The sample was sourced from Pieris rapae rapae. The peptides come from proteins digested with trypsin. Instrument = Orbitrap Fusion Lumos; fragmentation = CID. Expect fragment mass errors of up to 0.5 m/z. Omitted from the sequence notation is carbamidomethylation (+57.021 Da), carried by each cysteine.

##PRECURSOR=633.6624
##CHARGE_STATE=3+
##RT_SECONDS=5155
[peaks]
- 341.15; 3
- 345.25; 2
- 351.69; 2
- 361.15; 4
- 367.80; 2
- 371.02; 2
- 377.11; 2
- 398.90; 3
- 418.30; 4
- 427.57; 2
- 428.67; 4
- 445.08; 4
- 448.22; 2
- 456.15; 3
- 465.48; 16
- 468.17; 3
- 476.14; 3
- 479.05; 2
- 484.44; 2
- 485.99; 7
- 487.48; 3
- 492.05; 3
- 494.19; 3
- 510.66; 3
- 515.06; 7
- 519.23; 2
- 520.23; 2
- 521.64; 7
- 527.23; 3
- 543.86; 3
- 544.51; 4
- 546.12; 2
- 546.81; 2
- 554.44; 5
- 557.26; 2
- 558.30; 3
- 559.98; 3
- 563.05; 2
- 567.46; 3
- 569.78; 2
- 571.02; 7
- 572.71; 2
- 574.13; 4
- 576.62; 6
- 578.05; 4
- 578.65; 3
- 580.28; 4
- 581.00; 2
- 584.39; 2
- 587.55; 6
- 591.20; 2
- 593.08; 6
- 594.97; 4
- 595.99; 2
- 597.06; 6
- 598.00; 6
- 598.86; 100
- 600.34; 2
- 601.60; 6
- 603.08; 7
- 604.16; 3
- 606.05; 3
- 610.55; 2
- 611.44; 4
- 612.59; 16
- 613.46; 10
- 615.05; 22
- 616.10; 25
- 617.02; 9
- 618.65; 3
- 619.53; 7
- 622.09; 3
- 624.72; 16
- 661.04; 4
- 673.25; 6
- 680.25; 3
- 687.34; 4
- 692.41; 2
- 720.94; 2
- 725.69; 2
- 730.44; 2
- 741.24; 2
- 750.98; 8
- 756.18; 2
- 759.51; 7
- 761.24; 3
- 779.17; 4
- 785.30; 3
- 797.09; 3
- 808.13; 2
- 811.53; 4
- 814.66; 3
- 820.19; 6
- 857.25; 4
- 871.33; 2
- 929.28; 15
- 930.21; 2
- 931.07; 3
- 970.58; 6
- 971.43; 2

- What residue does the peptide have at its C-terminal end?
  It is arginine (R).

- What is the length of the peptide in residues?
  It contains 16 residues.

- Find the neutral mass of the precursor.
  1897.965 Da, the result of (m/z minus 1.00728) times 3.

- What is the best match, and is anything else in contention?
  FISPANVQLPEQVDWR (prob. 95%)

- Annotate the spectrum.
  y2 361.15; y7^2 465.48; y3 476.14; b11^2 598.86; y7 929.28; y7 M+1 930.21; b9 970.58; b9 M+1 971.43

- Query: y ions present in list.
  y2, y3 and y7.

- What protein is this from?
  Cathepsin L (PMACD_LOCUS6900, A0A821RYE1, Pieris macdunnoughi), residues 117 to 132.